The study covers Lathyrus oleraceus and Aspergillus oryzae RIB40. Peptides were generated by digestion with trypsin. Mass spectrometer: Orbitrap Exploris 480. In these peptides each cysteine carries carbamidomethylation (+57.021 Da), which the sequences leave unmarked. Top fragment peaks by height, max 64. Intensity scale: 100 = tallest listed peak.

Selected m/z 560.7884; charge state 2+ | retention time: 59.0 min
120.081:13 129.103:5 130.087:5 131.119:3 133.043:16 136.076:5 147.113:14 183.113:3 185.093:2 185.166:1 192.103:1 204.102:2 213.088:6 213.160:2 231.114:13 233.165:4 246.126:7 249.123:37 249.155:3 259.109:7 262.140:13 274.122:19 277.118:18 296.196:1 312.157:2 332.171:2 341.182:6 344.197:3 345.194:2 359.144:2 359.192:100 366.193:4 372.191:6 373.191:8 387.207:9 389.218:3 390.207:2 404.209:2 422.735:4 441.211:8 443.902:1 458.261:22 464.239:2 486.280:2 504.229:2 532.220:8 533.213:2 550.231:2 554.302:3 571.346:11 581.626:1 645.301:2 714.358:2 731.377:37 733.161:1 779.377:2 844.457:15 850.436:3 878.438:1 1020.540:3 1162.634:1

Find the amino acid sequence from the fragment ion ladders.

The precursor ion (m/z 560.7884, charge 2+) has a neutral mass of 1119.562 Da.

y series, read from the C-terminus, beginning at water plus a proton (19.018):
y1 147.113: +128.095 = K
y2 262.140: +115.027 = D
y3 359.192: +97.052 = P
y4 458.261: +99.069 = V
y5 571.346: +113.085 = L/I
y6 731.377: +160.031 = C(+57.02)
y7 844.457: +113.080 = L/I
Intact peptide (MH+) less the final y ion: 276.11 = a gap, perhaps E + F

b ions, from the N-terminus, starting at a proton (1.007):
b2 277.118: +276.111 = a gap, perhaps E + F
b3 390.207: +113.089 = L/I
b4 550.231: +160.024 = C(+57.02)

Result: <276.111>LCLVPDK, incomplete where a mass is shown. Mass does not tell L from I, so L stands for either.

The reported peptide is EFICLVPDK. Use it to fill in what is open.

276.111 Da is EF, whose residues add up to 276.111.
Its calculated mass is 1119.563 Da, and the precursor gives 1119.562.

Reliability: 99%
What each peak is: 120.081 [imm(F)]; 129.103 [y1-H2O]; 130.087 [y1-NH3]; 133.043 [imm(C(cam))]; 147.113 [y1]; 185.093 [PD-CO internal]; 185.166 [LV-CO internal]; 213.088 [PD internal]; 213.160 [LV internal]; 246.126 [IC-CO internal]; 249.123 [a2]; 259.109 [b2-H2O]; 262.140 [y2]; 274.122 [IC internal]; 277.118 [b2]; 312.157 [VPD internal]; 341.182 [y3-H2O]; 359.192 [y3]; 366.193 [y6^2]; 372.191 [b3-H2O]; 373.191 [CLV internal]; 387.207 [ICL internal]; 390.207 [b3]; 422.735 [y7^2]; 458.261 [y4]; 532.220 [b4-H2O]; 550.231 [b4]; 571.346 [y5]; 645.301 [b5-H2O]; 714.358 [y6-NH3]; 731.377 [y6]; 844.457 [y7]